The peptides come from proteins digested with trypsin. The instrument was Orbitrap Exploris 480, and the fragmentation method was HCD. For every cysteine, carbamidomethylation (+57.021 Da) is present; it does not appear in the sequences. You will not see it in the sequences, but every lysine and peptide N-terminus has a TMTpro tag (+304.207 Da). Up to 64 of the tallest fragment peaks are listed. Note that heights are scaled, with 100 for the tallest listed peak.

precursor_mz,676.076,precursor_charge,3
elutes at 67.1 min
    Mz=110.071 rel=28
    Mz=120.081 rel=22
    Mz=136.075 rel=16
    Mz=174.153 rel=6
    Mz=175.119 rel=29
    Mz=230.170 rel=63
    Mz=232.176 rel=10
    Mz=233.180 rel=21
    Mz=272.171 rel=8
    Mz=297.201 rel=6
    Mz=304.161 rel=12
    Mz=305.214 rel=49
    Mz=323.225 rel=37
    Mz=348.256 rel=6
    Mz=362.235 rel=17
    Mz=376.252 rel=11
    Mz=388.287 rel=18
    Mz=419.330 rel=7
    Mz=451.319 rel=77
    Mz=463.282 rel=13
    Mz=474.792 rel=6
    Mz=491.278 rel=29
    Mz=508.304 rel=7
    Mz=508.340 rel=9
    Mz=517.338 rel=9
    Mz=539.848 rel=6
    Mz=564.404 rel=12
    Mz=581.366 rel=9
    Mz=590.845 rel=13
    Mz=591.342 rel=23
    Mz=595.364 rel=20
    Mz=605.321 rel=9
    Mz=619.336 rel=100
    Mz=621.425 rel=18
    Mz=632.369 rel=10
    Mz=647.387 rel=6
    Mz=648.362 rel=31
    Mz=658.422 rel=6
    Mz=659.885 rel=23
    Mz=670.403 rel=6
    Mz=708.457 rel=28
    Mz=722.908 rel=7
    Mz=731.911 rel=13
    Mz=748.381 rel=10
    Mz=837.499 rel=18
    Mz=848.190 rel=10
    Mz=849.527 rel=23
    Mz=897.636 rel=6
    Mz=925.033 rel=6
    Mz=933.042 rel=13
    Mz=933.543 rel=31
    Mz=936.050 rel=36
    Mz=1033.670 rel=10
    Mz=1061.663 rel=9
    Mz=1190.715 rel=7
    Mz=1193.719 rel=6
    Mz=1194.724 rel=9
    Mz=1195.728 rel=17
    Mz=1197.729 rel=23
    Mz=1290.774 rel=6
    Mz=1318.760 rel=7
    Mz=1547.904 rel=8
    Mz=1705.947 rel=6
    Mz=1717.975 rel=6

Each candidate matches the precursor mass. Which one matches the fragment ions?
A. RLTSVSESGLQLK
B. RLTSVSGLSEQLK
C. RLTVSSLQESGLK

C.

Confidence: 0.99
Assigned peaks: 305.21 is whole tag | 451.32 is y1 | 474.79 is b6(2+) | 564.40 is y2 | 595.36 is b8(2+) | 621.43 is y3 | 658.42 is b3-NH3 | 659.89 is b9(2+) | 670.40 is precursor-NH3(3+) | 708.46 is y4 | 722.91 is b11-H2O(2+) | 731.91 is b11(2+) | 837.50 is y5 | 1033.67 is a7 | 1061.66 is b7 | 1290.77 is a9 | 1318.76 is b9 | 1547.90 is y12-H2O